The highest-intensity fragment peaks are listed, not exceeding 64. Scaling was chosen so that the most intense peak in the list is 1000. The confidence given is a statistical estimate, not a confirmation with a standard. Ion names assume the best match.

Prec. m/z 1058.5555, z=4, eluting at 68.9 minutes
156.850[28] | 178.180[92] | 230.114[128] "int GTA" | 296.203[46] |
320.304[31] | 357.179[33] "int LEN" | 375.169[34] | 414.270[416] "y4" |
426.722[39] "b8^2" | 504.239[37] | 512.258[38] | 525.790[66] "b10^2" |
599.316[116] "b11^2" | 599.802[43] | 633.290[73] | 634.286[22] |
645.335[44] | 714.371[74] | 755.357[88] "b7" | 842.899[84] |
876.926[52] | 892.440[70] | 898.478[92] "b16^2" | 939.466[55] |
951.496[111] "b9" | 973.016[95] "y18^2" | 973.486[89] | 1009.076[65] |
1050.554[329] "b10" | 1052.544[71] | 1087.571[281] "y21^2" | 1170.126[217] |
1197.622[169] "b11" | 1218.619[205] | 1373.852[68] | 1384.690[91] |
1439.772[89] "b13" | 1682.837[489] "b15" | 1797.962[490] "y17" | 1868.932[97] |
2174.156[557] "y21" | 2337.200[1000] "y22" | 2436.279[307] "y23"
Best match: SAIRDPDPVVFLENELVYGTAFPVADNVADKDFLVPIGK [very likely]
Chemical formula: C195H300N46O59; Calculated monoisotopic mass: 4230.1889 Da; Precursor mass error: +0.9 ppm; Explained intensity: 74%; Cleavages seen: 13 of 38; Residues whose order the peaks leave open: S1-D7, L12-E13, N14-E15, G19-A21, P23-V35, P36-K39

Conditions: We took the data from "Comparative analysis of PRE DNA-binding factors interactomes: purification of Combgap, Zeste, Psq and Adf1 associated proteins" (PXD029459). Material from Drosophila melanogaster was analysed. Recorded for this sample: strain: S2 cells; material: nuclear extract; extract: immunoprecipitation eluate. Protease used: trypsin. Spectra were acquired on Orbitrap Fusion Lumos.